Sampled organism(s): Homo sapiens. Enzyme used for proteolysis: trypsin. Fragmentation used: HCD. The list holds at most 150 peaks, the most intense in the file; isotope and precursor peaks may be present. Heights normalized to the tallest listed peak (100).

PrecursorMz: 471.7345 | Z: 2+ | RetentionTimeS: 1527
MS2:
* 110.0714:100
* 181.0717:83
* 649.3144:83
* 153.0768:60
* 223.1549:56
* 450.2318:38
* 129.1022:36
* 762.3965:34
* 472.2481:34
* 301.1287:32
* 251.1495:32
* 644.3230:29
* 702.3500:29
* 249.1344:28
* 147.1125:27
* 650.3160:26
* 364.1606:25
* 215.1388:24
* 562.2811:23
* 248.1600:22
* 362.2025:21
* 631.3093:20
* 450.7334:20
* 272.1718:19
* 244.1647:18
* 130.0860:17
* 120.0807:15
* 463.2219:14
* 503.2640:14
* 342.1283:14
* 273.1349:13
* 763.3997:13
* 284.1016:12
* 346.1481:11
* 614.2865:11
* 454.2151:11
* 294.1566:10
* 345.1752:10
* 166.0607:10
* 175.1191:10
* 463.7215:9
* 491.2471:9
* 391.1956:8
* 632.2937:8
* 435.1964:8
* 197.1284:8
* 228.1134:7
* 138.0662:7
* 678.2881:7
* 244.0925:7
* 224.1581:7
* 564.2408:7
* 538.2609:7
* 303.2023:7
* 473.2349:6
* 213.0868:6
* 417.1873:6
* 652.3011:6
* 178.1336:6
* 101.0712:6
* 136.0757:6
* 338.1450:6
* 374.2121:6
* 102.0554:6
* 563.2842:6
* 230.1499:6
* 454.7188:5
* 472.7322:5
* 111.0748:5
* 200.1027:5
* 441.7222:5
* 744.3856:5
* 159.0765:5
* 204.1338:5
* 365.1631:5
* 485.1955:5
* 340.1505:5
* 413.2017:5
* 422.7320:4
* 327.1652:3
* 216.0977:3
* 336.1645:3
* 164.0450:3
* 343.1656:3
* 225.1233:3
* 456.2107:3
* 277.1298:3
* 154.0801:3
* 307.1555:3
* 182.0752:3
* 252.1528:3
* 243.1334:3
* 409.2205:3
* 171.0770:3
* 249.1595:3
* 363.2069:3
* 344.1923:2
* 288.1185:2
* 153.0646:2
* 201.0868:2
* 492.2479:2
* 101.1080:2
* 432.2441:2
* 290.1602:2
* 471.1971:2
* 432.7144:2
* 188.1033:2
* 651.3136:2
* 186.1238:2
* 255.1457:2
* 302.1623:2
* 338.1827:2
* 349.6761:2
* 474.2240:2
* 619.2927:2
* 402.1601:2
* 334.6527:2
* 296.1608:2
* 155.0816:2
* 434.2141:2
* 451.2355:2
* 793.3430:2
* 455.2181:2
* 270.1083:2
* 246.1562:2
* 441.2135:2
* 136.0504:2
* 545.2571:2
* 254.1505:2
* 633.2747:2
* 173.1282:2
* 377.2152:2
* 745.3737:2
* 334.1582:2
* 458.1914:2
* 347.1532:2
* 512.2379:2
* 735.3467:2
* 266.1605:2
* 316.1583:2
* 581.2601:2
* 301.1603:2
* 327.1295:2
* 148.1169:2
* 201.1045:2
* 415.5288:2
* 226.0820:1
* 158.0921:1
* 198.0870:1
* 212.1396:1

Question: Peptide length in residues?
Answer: It contains 8 residues.

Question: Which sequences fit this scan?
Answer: (+43.01)-HISAENTK, probability 0.99

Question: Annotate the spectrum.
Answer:
101.1080: immonium K
102.0554: immonium E
110.0714: immonium H
111.0748: immonium H isotope
129.1022: y1-H2O
130.0860: y1-NH3
147.1125: y1
148.1169: y1 isotope
153.0768: a1
154.0801: a1 isotope
159.0765: SA internal
181.0717: b1
182.0752: b1 isotope
188.1033: NT-CO internal
198.0870: NT-H2O internal
201.0868: AE internal
216.0977: NT internal
226.0820: EN-H2O internal
230.1499: y2-H2O
244.0925: EN internal
248.1600: y2
266.1605: a2
270.1083: SAE-H2O internal
273.1349: y5-NH3++
288.1185: SAE internal
294.1566: b2
316.1583: y6-H2O++
344.1923: y3-H2O
345.1752: y3-NH3
362.2025: y3
363.2069: y3 isotope
402.1601: SAEN internal
434.2141: b4-H2O
463.2219: precursor-NH3++
463.7215: precursor-NH3++ isotope
473.2349: y4-H2O
491.2471: y4
492.2479: y4 isotope
545.2571: y5-NH3
562.2811: y5
563.2842: y5 isotope
631.3093: y6-H2O
632.2937: y6-NH3
649.3144: y6
650.3160: y6 isotope
651.3136: y6 2nd isotope
678.2881: b6-NH3
744.3856: y7-H2O
745.3737: y7-NH3
762.3965: y7
763.3997: y7 isotope

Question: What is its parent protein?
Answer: Endothelial protein C receptor (PROCR, Q9UNN8), residues 193 to 200.

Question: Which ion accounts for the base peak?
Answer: m/z 110.0714 corresponds to immonium H, i.e. the immonium ion of histidine.